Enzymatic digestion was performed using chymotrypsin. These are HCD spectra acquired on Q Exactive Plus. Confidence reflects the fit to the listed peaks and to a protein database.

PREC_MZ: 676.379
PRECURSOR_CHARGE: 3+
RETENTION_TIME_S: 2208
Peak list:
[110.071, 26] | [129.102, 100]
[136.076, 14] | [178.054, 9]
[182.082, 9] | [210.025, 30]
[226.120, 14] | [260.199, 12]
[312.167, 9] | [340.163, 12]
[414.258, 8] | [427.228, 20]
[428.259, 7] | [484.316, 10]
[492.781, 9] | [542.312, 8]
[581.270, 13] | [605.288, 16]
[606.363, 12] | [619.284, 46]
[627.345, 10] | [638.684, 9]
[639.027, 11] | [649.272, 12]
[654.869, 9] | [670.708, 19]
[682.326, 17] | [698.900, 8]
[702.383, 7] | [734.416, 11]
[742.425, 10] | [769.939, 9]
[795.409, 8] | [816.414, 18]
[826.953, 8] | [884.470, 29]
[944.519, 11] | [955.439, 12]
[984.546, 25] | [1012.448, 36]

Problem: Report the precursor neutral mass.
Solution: Subtract 1.00728 from the m/z and multiply the result by 3: 2026.115 Da.

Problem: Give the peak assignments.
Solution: y2 260.199 | y7 702.383 | y8 816.414 | y9 944.519 | b6 742.425 | b7++ 428.259 | b8 984.546 | b8++ 492.781 | b9++ 542.312 | b10++ 606.363 | b12++ 698.900 | b13++ 734.416 | b14++ 769.939 | b15++ 826.953 | b16++ 884.470 | b11-NH3++ 654.869 | precursor-NH3+++ 670.708

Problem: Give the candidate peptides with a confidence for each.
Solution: RIKSQELEVKNAAANDKL (confidence 99%)

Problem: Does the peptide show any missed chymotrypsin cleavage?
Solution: Missed cleavage count: 1; located after L7.

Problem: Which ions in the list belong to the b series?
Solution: b6, b7, b8, b9, b10, b12, b13, b14, b15 and b16.

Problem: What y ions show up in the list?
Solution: y2, y7, y8 and y9.

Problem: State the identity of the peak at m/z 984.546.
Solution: m/z 984.546 is due to b8, that is, the first 8 residues (RIKSQELE), charge 1+.